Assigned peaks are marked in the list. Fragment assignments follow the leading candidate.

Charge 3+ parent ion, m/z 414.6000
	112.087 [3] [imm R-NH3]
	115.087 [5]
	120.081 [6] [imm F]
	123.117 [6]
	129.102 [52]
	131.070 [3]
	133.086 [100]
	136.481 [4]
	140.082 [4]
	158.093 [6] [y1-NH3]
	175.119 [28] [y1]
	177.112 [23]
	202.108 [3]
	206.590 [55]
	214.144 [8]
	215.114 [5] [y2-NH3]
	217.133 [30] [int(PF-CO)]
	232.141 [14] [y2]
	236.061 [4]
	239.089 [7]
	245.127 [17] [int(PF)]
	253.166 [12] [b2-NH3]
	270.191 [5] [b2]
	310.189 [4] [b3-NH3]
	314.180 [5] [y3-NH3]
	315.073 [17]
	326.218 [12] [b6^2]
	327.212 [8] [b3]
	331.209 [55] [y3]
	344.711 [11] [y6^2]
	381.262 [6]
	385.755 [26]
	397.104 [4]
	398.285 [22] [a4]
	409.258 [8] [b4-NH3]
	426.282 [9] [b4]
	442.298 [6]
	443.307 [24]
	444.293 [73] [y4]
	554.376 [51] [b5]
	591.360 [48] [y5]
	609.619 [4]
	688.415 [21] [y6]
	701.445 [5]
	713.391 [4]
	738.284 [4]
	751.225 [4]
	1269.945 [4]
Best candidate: LRGVKPFIVGR
ID confidence: very high
Alternatives: n/a
Modified residues: none; Calculated mass: 1240.7768 Da; Intensity explained: 55%; Bond coverage: 9 of 10; Order not fixed by the main ion series: L1-R2

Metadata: Taxonomy: Pyrococcus furiosus. The enzyme used for digestion was trypsin. Source instrument: Q Exactive HF.